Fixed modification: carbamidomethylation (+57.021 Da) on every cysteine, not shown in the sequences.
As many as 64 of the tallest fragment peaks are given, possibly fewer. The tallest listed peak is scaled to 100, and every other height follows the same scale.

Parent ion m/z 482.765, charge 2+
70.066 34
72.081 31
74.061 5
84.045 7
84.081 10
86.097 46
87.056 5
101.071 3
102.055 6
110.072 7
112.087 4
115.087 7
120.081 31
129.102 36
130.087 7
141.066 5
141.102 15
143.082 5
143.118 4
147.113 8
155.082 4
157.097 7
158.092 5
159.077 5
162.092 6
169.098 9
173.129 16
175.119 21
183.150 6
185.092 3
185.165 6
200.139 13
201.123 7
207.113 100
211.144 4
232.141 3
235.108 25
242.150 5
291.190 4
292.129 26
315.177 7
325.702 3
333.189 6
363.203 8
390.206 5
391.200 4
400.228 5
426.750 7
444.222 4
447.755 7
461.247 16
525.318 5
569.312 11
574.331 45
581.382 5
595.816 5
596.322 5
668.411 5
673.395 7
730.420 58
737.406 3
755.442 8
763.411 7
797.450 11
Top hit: SFGVIQTGR
Confidence in the match: 99%
Mods: none; Elemental formula: C42H69N13O13; Bonds covered: 7 of 8; Taxon: Frankia alni; Measured neutral mass: 963.515 Da; Order taken from the database: S1-F2
Labelled peaks: V immonium (72.081); T immonium (74.061); Q-NH3 immonium (84.045); L/I immonium (86.097); Q immonium (101.071); R-NH3 immonium (112.087); F immonium (120.081); internal-GV-CO (129.102); internal-TG-H2O (141.066); internal-GV (157.097); y1-NH3 (158.092); internal-TG (159.077); y1 (175.119); a2 (207.113); y2 (232.141); b2 (235.108); internal-IQ (242.150); b3 (292.129); y3-H2O (315.177); y3 (333.189); a4 (363.203); b4 (391.200); y4-NH3 (444.222); y4 (461.247); y5 (574.331); y6 (673.395); y7 (730.420)

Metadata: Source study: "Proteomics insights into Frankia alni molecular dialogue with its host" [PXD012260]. The sample was obtained from Frankia alni ACN14a. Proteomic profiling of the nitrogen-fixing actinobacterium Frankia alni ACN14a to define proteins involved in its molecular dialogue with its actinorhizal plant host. Recorded for this sample: strain: ACN14a. Proteins were digested with trypsin. The spectra were recorded on Q Exactive.